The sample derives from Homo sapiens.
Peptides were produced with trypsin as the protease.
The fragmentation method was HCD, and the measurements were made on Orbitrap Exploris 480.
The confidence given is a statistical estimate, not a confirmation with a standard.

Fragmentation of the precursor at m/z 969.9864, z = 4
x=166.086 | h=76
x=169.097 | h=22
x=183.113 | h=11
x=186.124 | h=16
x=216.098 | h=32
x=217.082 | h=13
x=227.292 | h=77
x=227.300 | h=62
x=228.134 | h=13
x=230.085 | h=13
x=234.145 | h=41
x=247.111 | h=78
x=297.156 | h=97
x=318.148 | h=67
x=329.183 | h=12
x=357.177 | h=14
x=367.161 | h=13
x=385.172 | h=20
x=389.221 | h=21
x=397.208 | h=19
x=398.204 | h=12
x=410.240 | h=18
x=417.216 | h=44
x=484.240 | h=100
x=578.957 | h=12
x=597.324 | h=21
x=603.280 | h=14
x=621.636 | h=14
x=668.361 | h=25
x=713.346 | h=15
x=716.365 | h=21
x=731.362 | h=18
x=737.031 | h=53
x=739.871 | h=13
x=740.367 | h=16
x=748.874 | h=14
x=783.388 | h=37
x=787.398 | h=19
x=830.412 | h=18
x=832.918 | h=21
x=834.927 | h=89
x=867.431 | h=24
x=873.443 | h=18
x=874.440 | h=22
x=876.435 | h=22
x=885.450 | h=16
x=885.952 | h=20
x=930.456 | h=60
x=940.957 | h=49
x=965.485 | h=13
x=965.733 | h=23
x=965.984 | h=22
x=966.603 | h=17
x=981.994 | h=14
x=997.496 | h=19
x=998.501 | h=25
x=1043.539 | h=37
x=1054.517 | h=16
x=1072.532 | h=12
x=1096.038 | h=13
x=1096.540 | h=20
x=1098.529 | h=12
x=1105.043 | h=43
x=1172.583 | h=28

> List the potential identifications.
VM(+15.99)AVDALASSHPLSTPASEINTPAQISELFDAISYSK
Match probability: 99%

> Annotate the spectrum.
PA internal	169.10
b2-CH4SO	183.11
NT internal	216.10
SE internal	217.08
IN internal	228.13
y2	234.15
b2	247.11
PAQ internal	297.16
b3	318.15
INT internal	329.18
EIN internal	357.18
PASE internal	385.17
a4	389.22
y3	397.21
TPAQ internal	398.20
PAQI internal	410.24
b4	417.22
y4	484.24
y5	597.32
b6	603.28
y6	668.36
b7	716.37
b15-H2O++	739.87
b15-H2O++ isotope	740.37
b15++	748.87
y7	783.39
b8	787.40
b17++	832.92
y15++	834.93
b18-H2O++	867.43
b9	874.44
b18++	876.44
y16++	885.45
y16++ isotope	885.95
y8	930.46
b19++	940.96
precursor-H2O++++	965.49
precursor-NH3++++	965.73
precursor-NH3++++ isotope	965.98
b20++	997.50
y9	1043.54
b21++	1054.52
b22-H2O++	1096.04
b22-NH3++	1096.54
b11	1098.53
b22++	1105.04
y10	1172.58

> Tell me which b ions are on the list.
b2, b3, b4, b6, b7, b8, b9, b11, b15, b17, b18, b19, b20, b21 and b22.

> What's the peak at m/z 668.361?
That's y6 at m/z 668.361, in other words the last 6 residues (AISYSK), charge 1+.

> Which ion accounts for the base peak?
The ion y4 gives the peak at m/z 484.240; it corresponds to the last 4 residues (SYSK), charge 1+.

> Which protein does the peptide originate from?
Aminopeptidase N (ANPEP, P15144), residues 443 to 479.